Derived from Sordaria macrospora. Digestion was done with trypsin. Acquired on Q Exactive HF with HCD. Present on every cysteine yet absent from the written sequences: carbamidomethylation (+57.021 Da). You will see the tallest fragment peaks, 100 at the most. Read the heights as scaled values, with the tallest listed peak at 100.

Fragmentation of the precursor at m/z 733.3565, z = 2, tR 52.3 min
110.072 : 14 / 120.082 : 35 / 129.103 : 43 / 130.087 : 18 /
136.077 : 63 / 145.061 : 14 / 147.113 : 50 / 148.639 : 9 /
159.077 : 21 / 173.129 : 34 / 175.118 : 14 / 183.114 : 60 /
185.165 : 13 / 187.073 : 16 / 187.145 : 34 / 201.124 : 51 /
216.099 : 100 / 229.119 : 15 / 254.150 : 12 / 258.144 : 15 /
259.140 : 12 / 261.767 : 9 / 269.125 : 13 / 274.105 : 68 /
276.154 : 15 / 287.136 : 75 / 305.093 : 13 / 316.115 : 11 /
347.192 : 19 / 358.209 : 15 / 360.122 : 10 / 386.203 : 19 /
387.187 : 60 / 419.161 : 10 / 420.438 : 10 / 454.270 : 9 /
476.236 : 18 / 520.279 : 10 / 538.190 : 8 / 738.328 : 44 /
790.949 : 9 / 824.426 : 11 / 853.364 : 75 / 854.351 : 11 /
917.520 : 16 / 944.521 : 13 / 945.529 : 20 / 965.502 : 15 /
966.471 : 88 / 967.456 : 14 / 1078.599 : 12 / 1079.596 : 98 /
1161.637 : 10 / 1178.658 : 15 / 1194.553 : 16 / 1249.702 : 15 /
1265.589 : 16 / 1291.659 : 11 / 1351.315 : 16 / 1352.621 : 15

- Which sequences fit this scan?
  ISADLIDFDEAEK (confidence 0.99)

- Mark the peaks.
  147.113 = y1 +K, 276.154 = y2 +E, 347.192 = y3 +A, 476.236 = y4 +E, 738.328 = y6 +FD, 853.364 = y7 +D, 1194.553 = y10 +DLI, 1265.589 = y11 +A, 1352.621 = y12 +S, 201.124 = b2 +IS, 387.187 = b4 +AD, 129.103 = y1-H2O, 130.087 = y1-NH3, 258.144 = y2-H2O, 183.114 = b2-H2O, 254.150 = b3-H2O, 173.129 = a2, 274.105 = internal SAD, 316.115 = internal DEA, 120.082 = imm(F)

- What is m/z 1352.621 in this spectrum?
  That peak, m/z 1352.621, is y12: the last 12 residues (SADLIDFDEAEK), charge 1+.

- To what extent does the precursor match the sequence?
  The expected m/z is 733.3565, making the error 0.0 ppm.

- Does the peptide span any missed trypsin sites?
  Missed sites: 0.